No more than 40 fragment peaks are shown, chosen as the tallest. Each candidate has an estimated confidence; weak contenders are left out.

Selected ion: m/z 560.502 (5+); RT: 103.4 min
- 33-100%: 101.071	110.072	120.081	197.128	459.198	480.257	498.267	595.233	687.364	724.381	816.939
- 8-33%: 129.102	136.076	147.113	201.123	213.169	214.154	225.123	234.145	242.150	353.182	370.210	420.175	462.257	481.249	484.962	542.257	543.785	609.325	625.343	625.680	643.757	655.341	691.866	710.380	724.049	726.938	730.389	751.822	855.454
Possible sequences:
1. QIQQLQGELQHLREEISLLEHEK | 99%
Modified residues: none
Intensity explained: 50%
Source protein: Coiled-coil domain-containing protein 136 (Ccdc136, Q3TVA9)
Precursor neutral mass: 2797.474 Da
Order taken from the database: Q1-I2, L5-Q6, G7-E8, L9-Q10, H11-L12, R13-I16, S17-L18, E20-E22
Assignments:
a1	101.071
immonium H	110.072
y1-H2O	129.102
y1	147.113
internal-IS	201.123
a2	214.154
b2-NH3	225.123
b2	242.150
b3-NH3	353.182
b3	370.210
b4-H2O	480.257
b4	498.267
y4	542.257
y15+++	625.343
y15+++ isotope	625.680
y5	655.341
y17+++	687.364
y11++	691.866
y13++	816.939
y7	855.454

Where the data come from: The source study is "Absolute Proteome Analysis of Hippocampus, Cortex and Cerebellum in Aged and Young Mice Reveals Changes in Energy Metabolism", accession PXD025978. Species sampled: Mus musculus. Recorded for this sample: strain: C57BL/10J; extract: SDS lysate, MED FASP LysC and trypsin digest. Enzyme used for proteolysis: trypsin. Instrument = Q Exactive HF; fragmentation = HCD.